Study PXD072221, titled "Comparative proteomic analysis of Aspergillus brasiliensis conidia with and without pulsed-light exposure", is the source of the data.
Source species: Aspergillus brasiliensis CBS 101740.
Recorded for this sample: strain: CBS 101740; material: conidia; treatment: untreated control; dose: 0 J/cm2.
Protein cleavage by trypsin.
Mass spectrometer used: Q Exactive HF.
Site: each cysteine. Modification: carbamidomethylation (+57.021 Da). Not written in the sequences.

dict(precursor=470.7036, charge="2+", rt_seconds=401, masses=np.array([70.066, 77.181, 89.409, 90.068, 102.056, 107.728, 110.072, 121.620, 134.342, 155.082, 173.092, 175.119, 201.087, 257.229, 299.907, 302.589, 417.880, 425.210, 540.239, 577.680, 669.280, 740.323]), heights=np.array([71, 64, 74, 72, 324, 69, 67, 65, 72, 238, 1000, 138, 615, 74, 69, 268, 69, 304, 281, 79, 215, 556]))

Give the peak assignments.
175.119 [y1 +R]; 425.210 [y3 +SY]; 540.239 [y4 +D]; 669.280 [y5 +E]; 740.323 [y6 +A]; 201.087 [b2 +AE]; 173.092 [a2]; 102.056 [E immonium]

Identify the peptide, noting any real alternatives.
AEAEDSYR
Conf.: almost certain, 99%

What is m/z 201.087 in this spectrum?
The peak at m/z 201.087 belongs to b2, i.e. the first 2 residues (AE), charge 1+.

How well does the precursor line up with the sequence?
m/z (calc) = 470.7040; error = -0.8 ppm.